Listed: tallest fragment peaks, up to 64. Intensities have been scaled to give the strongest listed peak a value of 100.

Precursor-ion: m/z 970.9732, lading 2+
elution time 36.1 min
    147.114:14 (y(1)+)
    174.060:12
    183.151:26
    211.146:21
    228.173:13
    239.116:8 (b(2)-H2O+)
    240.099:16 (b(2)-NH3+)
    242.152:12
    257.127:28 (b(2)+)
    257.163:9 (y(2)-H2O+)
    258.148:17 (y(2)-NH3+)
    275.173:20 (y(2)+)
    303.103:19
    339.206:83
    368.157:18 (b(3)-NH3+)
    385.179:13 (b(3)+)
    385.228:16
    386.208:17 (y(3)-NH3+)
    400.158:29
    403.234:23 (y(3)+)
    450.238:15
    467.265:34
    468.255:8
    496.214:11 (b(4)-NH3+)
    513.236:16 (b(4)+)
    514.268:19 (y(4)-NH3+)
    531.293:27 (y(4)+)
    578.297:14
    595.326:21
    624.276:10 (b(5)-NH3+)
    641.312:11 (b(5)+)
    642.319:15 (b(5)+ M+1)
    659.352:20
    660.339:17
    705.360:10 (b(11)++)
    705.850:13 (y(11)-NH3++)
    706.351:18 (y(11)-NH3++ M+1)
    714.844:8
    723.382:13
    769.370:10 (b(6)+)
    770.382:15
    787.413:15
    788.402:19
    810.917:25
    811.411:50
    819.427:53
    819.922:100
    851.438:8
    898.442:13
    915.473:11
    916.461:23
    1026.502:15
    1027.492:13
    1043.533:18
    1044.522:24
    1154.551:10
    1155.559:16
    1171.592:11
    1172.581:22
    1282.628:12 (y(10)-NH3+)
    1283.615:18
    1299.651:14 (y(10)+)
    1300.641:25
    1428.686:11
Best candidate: QQQQQQQQQQKQQQK isolated at M+1 (confidence 20%); or QQQQQQQ[Deamidated]QQQKQQQK (confidence 20%); or QQQQQQQQ[Deamidated]QQKQQQK (confidence 20%); or QQQQQQQQQ[Deamidated]QKQQQK (confidence 15%); or anything else (confidence 25%)
Neutral mass: 1939.932 Da (M+1 peak)

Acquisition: The sample analysed here came from Homo sapiens. MS/MS fragmentation: HCD.